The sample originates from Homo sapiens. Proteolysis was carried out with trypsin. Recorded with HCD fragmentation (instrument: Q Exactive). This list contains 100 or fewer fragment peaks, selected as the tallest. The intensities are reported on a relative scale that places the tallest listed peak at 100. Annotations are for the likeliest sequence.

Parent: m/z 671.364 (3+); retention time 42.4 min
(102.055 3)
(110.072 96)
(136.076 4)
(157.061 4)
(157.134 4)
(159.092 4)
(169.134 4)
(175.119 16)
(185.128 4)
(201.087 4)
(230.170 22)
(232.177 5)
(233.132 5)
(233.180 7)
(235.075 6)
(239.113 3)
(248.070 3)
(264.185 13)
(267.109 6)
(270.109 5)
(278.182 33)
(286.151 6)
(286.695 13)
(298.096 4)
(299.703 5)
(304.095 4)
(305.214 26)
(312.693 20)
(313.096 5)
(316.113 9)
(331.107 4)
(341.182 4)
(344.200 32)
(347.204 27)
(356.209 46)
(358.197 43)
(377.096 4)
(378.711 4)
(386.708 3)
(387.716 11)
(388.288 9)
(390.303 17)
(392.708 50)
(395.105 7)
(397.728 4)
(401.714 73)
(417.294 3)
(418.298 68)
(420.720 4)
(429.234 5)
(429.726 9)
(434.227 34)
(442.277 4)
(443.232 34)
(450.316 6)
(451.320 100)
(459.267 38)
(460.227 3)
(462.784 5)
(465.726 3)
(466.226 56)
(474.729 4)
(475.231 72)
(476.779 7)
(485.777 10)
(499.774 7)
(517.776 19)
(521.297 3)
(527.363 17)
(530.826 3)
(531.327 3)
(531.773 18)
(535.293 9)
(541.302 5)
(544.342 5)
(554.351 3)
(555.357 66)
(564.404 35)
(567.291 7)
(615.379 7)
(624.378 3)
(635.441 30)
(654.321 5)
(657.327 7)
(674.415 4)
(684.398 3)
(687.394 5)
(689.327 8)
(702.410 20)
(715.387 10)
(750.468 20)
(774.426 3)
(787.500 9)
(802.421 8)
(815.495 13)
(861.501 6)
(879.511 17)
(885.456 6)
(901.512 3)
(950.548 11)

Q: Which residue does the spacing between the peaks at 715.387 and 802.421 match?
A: The two peaks differ by 87.034; this matches serine (S), residue mass 87.032.

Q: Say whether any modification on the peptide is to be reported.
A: Modified: yes (a TMTpro tag on the N-terminus, carbamidomethylation on C3, oxidation on M5 and a TMTpro tag on K12).

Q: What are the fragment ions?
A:
| m/z | ion |
|---|---|
| 102.055 | immonium E |
| 110.072 | immonium H |
| 157.134 | int. LA-CO |
| 185.128 | int. LA |
| 201.087 | int. AE |
| 235.075 | int. SM(ox) |
| 248.070 | int. C(cam)S |
| 278.182 | b2++ |
| 298.096 | int. HC(cam) |
| 305.214 | tag ion |
| 316.113 | int. AED |
| 358.197 | b3++ |
| 377.096 | int. C(cam)SM(ox)-H2O |
| 390.303 | a1 |
| 392.708 | b4-H2O++ |
| 395.105 | int. C(cam)SM(ox) |
| 401.714 | b4++ |
| 418.298 | b1 |
| 451.320 | y1 |
| 466.226 | b5-H2O++ |
| 475.231 | b5++ |
| 527.363 | a2 |
| 531.773 | b6++ |
| 555.357 | b2 |
| 564.404 | y2 |
| 567.291 | b7++ |
| 635.441 | y3 |
| 687.394 | a3 |
| 689.327 | b9++ |
| 715.387 | b3 |
| 750.468 | y4 |
| 774.426 | a4 |
| 802.421 | b4 |
| 861.501 | y5-H2O |
| 879.511 | y5 |
| 885.456 | b5-CH4SO |
| 950.548 | y6 |

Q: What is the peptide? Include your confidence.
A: (tmtpro)-LHC(cam)SM(ox)LAEDAIK(tmtpro) - 0.99

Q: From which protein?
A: Iron-sulfur cluster assembly enzyme ISCU (ISCU, Q9H1K1), residues 136 to 147.

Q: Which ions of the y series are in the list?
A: y1, y2, y3, y4, y5 and y6.